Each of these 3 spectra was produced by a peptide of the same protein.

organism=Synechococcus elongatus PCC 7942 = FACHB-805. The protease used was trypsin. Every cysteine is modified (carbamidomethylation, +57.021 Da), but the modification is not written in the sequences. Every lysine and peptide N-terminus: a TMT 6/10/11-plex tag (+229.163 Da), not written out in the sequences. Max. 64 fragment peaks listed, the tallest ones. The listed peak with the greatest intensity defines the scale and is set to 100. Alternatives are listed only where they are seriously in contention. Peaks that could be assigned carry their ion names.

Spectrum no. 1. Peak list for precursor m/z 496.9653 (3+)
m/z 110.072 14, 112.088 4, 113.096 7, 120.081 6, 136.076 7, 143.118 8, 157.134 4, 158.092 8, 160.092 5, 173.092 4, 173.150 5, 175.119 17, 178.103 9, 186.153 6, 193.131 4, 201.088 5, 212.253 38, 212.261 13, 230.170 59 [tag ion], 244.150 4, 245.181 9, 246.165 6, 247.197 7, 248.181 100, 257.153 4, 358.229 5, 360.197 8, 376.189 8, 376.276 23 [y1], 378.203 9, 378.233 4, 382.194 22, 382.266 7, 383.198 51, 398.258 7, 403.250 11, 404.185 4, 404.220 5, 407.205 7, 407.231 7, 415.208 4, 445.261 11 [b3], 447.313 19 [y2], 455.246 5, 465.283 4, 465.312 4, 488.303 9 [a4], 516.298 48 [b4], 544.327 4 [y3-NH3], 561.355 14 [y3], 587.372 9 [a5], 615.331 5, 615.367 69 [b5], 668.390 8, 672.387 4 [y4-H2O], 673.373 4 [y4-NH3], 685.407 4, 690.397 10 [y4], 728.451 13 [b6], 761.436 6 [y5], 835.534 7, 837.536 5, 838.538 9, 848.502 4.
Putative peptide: GSAAVLAENAK
How sure: near certain

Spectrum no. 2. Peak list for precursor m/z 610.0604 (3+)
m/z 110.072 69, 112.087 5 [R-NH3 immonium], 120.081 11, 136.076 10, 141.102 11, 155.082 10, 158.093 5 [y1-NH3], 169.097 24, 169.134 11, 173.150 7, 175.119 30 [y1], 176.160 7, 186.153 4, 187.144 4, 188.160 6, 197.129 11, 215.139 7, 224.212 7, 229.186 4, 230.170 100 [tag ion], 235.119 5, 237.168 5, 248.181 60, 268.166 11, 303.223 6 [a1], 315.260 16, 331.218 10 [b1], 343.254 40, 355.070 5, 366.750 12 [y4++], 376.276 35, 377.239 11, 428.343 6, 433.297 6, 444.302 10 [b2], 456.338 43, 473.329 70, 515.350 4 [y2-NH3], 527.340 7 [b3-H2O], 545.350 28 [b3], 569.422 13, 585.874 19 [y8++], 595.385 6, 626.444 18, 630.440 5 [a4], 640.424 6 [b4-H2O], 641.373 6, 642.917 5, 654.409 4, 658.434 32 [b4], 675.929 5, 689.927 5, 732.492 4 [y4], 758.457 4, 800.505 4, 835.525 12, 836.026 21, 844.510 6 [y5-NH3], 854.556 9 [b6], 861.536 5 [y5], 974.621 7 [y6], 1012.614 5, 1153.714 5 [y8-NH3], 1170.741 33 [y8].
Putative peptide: TLTIPVIETVKR
How sure: near certain

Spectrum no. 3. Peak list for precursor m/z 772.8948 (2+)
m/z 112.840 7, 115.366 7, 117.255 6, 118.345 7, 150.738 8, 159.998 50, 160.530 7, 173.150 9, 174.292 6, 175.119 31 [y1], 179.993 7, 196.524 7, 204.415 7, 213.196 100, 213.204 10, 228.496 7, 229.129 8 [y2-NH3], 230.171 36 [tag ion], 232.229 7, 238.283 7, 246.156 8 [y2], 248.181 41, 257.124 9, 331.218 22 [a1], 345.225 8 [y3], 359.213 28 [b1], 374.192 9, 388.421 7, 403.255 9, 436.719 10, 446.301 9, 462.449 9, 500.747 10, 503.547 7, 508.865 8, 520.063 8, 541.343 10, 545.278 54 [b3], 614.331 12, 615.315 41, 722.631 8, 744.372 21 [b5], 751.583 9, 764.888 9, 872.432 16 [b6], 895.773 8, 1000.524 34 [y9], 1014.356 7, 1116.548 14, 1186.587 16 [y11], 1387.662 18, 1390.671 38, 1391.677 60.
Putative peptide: EADAQQQAEVAR
How sure: near certain

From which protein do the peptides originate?
Band 7 protein (SEA0026, Q54705).

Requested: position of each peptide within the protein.
TLTIPVIETVKR (87-98), EADAQQQAEVAR (248-259), GSAAVLAENAK (339-349).

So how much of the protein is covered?
Coverage: 35 of 446 residues, 8%.